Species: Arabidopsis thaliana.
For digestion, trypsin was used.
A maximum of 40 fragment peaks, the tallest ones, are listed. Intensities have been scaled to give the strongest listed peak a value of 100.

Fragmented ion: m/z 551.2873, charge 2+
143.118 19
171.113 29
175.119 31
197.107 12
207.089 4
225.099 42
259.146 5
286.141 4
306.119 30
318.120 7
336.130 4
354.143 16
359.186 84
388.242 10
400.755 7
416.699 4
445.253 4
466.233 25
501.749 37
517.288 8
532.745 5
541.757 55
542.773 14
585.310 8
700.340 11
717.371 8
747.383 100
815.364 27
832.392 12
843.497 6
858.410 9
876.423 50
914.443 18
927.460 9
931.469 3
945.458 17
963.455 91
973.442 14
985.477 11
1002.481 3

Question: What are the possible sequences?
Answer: VAVDAEEGRR 99%

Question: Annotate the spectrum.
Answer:
143.118	a2
171.113	b2
175.119	y1
286.141	int AVD
359.186	y6^2
388.242	y3
416.699	y7^2
466.233	y8^2
501.749	y9^2
517.288	y4
542.773	precursor-NH3^2
700.340	y6-NH3
717.371	y6
815.364	y7-NH3
832.392	y7
914.443	y8-NH3
927.460	b9
931.469	y8
985.477	y9-NH3

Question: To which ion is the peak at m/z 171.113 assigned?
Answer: m/z 171.113 is identified as b2, representing the first 2 residues (VA), charge 1+.

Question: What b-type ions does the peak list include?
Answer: b2 and b9.

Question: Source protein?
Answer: Importin subunit alpha-1 (IMPA1, Q96321), residues 18 to 27 (shared; other genes: 6).

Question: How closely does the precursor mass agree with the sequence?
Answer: Expected m/z 551.2860; deviation +2.4 ppm.